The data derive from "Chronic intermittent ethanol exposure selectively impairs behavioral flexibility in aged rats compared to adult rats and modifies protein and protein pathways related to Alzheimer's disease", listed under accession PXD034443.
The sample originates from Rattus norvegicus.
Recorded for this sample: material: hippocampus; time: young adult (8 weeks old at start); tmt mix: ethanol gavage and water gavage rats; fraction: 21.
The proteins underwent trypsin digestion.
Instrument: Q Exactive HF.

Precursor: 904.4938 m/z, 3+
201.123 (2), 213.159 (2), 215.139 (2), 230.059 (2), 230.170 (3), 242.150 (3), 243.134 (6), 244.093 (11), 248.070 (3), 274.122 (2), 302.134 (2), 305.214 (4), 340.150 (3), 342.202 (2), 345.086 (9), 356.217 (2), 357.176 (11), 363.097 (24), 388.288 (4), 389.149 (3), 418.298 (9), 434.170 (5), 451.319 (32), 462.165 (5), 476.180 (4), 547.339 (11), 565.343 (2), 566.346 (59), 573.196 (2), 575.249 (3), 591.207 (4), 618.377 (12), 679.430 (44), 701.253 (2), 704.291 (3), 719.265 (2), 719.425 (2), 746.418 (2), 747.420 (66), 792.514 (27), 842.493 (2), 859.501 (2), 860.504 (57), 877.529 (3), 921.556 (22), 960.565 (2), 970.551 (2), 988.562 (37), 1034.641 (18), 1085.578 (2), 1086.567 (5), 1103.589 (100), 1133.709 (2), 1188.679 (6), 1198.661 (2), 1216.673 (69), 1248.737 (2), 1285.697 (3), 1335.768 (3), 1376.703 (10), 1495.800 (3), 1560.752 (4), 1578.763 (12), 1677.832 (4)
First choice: (+304.21)-IEAELQDIC(+57.02)SDVLELLDK(+304.21) (confident, 99%)
Calculated monoisotopic mass: 2710.4596 Da; Matched intensity: 94%; Bonds covered: 17 of 17; Protein match: 14-3-3 protein beta/alpha (Ywhab, P35213); Protein positions: 88-105; Organism: Rattus norvegicus; Observed mass: 2710.460 Da
Fragment assignments: [(451.319, "y1"), (566.346, "y2"), (679.430, "y3"), (792.514, "y4"), (921.556, "y5"), (1034.641, "y6"), (1133.709, "y7"), (1248.737, "y8"), (1335.768, "y9"), (1495.800, "y10"), (418.298, "b1"), (547.339, "b2"), (618.377, "b3"), (747.420, "b4"), (860.504, "b5"), (988.562, "b6"), (1103.589, "b7"), (1216.673, "b8"), (1376.703, "b9"), (1578.763, "b11"), (1677.832, "b12"), (842.493, "b5-H2O"), (970.551, "b6-H2O"), (1085.578, "b7-H2O"), (1086.567, "b7-NH3"), (1198.661, "b8-H2O"), (1560.752, "b11-H2O"), (719.425, "a4"), (960.565, "a6"), (1188.679, "a8"), (213.159, "int(VL)"), (215.139, "int(EL-CO)"), (230.059, "int(C(+57.02)S-H2O)"), (242.150, "int(LQ)"), (243.134, "int(EL)"), (244.093, "int(QD)"), (248.070, "int(C(+57.02)S)"), (274.122, "int(IC(+57.02))"), (302.134, "int(SDV)"), (342.202, "int(VLE)"), (345.086, "int(C(+57.02)SD-H2O)"), (356.217, "int(LEL)"), (357.176, "int(LQD)"), (363.097, "int(C(+57.02)SD)"), (389.149, "int(DIC(+57.02))"), (462.165, "int(C(+57.02)SDV)"), (476.180, "int(DIC(+57.02)S)"), (305.214, "tag ion")]